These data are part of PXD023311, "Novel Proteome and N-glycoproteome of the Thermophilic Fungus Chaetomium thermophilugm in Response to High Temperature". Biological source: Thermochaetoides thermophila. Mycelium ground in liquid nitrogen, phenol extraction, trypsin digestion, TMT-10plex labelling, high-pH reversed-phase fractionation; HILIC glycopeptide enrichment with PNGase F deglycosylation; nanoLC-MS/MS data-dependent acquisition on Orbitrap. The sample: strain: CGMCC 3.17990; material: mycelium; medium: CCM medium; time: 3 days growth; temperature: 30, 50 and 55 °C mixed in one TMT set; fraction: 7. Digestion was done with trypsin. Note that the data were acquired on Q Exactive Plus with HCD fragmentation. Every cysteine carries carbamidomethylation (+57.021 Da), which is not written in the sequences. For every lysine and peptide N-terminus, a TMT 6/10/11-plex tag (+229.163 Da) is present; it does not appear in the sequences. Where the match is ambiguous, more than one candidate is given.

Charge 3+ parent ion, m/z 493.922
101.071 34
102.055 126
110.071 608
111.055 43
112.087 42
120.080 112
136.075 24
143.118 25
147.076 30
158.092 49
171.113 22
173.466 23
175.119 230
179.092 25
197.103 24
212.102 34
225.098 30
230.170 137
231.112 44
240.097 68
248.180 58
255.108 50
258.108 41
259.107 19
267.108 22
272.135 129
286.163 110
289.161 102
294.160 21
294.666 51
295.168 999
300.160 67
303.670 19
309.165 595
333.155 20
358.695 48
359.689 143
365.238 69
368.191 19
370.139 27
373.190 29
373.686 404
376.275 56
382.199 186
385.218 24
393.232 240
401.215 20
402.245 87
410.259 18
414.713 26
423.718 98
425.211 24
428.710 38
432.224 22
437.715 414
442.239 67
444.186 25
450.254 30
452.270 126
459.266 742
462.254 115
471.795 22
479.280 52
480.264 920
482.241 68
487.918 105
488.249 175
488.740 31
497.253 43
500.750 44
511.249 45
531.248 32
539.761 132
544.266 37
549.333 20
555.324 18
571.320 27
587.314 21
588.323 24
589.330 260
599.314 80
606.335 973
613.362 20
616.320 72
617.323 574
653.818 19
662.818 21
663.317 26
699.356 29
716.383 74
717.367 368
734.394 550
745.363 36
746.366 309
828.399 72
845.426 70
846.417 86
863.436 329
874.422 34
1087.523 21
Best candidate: YSHEQFGLNR
Confidence: firm, 99%
Calculated mass: 1478.7469 Da; Share of listed intensity explained: 77%; Bond coverage: 9 of 9; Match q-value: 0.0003; Protein match: Transketolase (CTHT_0066780, G0SGL7)
Fragment ions:
imm Q	101.071
imm E	102.055
imm H	110.071
imm R-17	112.087
imm F	120.080
imm Y	136.075
int(GL-28)	143.118
y1-17	158.092
int(GL)	171.113
y1	175.119
int(SH-28)	197.103
int(SH)	225.098
whole tag	230.170
int(EQ-18)	240.097
int(EQ)	258.108
int(HE)	267.108
y2-17	272.135
y2	289.161
b3-18^2	300.160
y5^2	303.670
b3^2	309.165
int(QFG)	333.155
a1	365.238
b4^2	373.686
y3-17	385.218
b1	393.232
y3	402.245
b5-18^2	428.710
y7^2	432.224
b5^2	437.715
y4-17	442.239
a2	452.270
y4	459.266
b2-18	462.254
b2	480.264
p-18^3	487.918
p-17^3	488.249
y8^2	500.750
b6^2	511.249
b7-17^2	531.248
b7^2	539.761
y9^2	544.266
a3	589.330
b3-18	599.314
y5	606.335
b3	617.323
y6-17	717.367
y6	734.394
b4	746.366
y7-18	845.426
y7	863.436
b5	874.422
y9	1087.523